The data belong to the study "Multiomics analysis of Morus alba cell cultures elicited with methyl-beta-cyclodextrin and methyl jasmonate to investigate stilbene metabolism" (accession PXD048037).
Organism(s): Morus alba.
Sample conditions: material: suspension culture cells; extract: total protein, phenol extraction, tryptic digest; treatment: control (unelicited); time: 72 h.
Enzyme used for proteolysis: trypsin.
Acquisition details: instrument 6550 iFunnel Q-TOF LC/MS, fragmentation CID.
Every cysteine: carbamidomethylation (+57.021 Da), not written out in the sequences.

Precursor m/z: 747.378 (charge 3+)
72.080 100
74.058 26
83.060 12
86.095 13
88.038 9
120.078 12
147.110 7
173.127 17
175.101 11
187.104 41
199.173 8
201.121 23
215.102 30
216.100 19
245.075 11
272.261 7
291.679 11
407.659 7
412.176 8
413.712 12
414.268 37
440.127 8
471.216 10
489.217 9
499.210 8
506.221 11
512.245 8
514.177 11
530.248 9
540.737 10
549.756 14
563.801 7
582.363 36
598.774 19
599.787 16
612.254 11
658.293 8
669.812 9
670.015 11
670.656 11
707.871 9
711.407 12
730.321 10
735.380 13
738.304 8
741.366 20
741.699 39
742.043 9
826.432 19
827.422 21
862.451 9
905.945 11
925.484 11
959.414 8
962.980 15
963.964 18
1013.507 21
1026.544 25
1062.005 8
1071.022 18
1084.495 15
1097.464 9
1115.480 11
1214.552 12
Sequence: unknown
Measured neutral mass: 2239.112 Da